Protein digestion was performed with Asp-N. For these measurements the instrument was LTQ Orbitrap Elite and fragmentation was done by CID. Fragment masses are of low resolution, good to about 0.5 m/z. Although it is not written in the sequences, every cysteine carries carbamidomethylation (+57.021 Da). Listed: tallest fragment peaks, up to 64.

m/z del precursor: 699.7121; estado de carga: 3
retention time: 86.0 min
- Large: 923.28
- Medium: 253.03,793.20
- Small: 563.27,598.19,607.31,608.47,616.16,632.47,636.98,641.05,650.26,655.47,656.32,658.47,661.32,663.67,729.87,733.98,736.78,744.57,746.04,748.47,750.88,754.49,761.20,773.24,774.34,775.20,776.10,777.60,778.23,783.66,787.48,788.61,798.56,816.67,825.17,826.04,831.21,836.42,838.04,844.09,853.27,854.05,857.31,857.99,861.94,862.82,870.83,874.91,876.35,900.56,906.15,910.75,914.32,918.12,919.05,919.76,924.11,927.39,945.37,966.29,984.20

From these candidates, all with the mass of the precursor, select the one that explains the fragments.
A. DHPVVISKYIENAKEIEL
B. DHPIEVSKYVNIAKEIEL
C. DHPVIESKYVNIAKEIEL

A, DHPVVISKYIENAKEIEL. Matched b and y ions: 14 for A, 8 for B and 9 for C.

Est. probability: 99%
Interpreted peaks: 945.37 = y8 | 874.91 = y15^2 | 923.28 = y16^2 | 253.03 = b2 | 661.32 = b6 | 748.47 = b7 | 876.35 = b8 | 919.05 = b16^2 | 910.75 = b16-17^2